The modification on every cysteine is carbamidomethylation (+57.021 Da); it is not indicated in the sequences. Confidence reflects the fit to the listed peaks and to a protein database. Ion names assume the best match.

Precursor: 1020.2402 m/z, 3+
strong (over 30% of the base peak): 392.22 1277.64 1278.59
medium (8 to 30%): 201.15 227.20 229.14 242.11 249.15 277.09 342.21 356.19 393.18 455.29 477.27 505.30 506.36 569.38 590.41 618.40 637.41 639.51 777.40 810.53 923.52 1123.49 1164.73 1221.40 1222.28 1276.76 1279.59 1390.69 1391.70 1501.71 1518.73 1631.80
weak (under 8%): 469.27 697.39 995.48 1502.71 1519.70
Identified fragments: 637.41: y5+, 1123.49: y9+, 1277.64: y11+ +PG, 639.51: y11++, 1390.69: y12+ +L, 1518.73: y13+ +Q, 1631.80: y14+ +L, 1164.73: y20++, 1221.40: y21++ +L, 277.09: b2+ +LY, 392.22: b3+ +D, 505.30: b4+ +I, 618.40: b5+ +I, 1501.71: y13-NH3+, 249.15: a2+, 477.27: a4+, 590.41: a5+, 393.18: b3+ isotope, 506.36: b4+ isotope, 1278.59: y11+ isotope, 1502.71: y13-NH3+ isotope, 1519.70: y13+ isotope
Best hit: LYDIILQNLVELLQLPGLEEDK(+8.01)AFQK(+8.01)
Confidence in the match: confident, 99%
Other candidates: none
Modifications: a heavy SILAC label on K22 and a heavy SILAC label on K26
Mass error: +0.5 ppm
Cleavages seen: 11 of 25
From protein: Signal recognition particle subunit SRP68 (SRP68, Q9UHB9)
Residues: 427-452
Order not fixed by the main ion series: L1-Y2, Q7-L12, P16-G17, L18-D21, K22-K26

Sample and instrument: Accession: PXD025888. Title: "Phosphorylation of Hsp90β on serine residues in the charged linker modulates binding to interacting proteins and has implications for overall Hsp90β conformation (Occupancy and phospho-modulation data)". Source organism: Homo sapiens. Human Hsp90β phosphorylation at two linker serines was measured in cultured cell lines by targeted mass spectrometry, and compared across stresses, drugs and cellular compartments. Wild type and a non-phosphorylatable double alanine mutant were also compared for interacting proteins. The experiment used Orbitrap Fusion as its mass spectrometer. Fragment masses are of low resolution, good to about 0.5 m/z.